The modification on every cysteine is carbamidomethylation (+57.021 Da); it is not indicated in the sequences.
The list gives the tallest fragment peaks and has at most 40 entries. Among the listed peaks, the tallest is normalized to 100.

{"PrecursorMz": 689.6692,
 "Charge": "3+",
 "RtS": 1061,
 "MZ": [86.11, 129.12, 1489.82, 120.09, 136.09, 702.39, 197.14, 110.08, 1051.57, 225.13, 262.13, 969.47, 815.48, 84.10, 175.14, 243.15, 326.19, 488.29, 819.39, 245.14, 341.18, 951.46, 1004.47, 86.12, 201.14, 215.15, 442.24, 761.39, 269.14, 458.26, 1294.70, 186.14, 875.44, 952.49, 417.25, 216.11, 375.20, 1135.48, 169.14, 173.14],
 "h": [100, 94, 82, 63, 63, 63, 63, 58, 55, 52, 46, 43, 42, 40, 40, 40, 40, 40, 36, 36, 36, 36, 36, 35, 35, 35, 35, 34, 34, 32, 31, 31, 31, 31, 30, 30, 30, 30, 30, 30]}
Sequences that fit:
  FNLSEDILMENAAMALER, 90%
PTMs: none | Theoretical neutral mass: 2065.9813 Da | Error: +2.2 ppm | Backbone bonds with an ion: 8 of 17 | Neutral mass: 2065.986 Da
Peak annotations: 129.12 Imm-R | 488.29 y4 | 819.39 b7 | 951.46 y17-H2O++ | 1004.47 y9 | 761.39 y7 | 875.44 y8 | 417.25 y3 | 375.20 b3 | 1135.48 y10

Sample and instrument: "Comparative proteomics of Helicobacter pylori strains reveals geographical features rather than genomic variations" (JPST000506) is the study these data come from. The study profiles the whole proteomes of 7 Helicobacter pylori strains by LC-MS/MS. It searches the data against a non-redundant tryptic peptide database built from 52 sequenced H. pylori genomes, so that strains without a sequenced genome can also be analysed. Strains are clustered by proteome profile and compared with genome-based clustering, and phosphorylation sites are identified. Conditions of this sample: organism: Helicobacter pylori. The enzyme used for digestion was trypsin.